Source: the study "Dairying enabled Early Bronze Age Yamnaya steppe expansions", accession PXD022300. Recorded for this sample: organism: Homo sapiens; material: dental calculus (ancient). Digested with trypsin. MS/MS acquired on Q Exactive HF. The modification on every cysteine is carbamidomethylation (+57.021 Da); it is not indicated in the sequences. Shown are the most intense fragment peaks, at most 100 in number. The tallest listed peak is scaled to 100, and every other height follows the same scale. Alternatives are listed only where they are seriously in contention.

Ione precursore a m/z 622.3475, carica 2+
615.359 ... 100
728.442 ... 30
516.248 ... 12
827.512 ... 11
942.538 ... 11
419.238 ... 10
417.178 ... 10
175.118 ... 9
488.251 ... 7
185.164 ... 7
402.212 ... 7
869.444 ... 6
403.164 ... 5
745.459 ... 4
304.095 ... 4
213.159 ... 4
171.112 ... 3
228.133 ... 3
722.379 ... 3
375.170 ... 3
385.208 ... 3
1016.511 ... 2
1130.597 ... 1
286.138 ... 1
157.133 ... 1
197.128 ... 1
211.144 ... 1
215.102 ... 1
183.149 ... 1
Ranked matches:
1. LGMN[+0.9840]VIPVPFR: high
Formula: C58H94N14O14S; Theoretical neutral mass: 1242.6795 Da; Precursor mass error: +0.8 ppm; Cleavages seen: 8 of 10; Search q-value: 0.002; Observed mass: 1242.680 Da
Fragment assignments:
175.118 → y1
419.238 → y3
615.359 → y5
728.442 → y6
827.512 → y7
942.538 → y8
1130.597 → y10
171.112 → b2
417.178 → b4
516.248 → b5
402.212 → y3-NH3
488.251 → a5
183.149 → int(IP-CO)
185.164 → int(VI-CO)
197.128 → int(PV)
211.144 → int(IP)
213.159 → int(VI)
215.102 → int(N[+0.9840]V)
304.095 → int(GMN[+0.9840])
403.164 → int(GMN[+0.9840]V)